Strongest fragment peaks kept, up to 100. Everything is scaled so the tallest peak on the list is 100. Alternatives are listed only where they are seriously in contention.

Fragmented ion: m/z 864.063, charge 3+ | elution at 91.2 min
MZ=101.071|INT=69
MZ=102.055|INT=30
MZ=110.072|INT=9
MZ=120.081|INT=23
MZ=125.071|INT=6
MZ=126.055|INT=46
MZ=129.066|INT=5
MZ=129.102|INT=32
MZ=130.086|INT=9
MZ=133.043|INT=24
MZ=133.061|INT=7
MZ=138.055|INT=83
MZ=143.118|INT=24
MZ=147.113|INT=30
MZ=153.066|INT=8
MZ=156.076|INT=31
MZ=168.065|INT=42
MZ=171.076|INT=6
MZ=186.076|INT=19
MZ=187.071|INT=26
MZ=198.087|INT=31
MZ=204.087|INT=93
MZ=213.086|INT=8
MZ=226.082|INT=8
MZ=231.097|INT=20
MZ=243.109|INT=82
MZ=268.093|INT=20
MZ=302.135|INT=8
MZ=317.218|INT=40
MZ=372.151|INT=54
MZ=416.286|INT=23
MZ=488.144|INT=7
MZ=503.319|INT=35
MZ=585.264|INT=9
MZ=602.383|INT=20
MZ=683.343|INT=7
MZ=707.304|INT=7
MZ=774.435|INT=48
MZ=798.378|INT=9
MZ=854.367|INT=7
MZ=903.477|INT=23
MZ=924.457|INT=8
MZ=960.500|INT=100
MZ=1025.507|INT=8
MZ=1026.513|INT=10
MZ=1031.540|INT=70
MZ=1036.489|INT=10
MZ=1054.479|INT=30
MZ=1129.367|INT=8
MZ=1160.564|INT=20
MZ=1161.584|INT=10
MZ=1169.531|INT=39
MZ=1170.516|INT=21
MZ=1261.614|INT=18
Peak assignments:
a(1) 101.07
immonium E 102.06
immonium H 110.07
immonium F 120.08
b(1) 129.07
y(1)-H2O 129.10
y(1)-NH3 130.09
immonium C(cam) 133.04
y(1) 147.11
internal GE 187.07
internal TE-H2O 213.09
b(2)-NH3 226.08
internal TE 231.10
b(2) 243.11
internal TEA 302.14
y(3) 317.22
b(3) 372.15
y(4) 416.29
y(5) 503.32
b(10)++ 585.26
y(6) 602.38
b(6) 707.30
y(8) 774.44
y(9) 903.48
y(10) 960.50
y(11) 1031.54
b(9)-H2O 1036.49
b(10) 1169.53
y(13) 1261.61
ID: (cam)-ANEPTHFTVDC(cam)TEAGEGDVSVGIK (prob. 0.55) or another sequence or form (prob. 0.45)
Measured neutral mass: 2589.167 Da

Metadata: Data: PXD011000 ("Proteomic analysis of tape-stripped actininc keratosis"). The sample derives from Homo sapiens. The study evaluates tape stripping of the stratum corneum as a non-invasive way to profile the skin proteome in actinic keratosis. Tape strips from lesional and normal skin of five patients were analysed by label-free LC-MS/MS, each in two technical replicate injections. Recorded for this sample: material: skin stratum corneum (tape strip); clinical group: normal skin. The peptides come from proteins digested with trypsin. The instrument in this experiment was Q Exactive; ions were fragmented by HCD.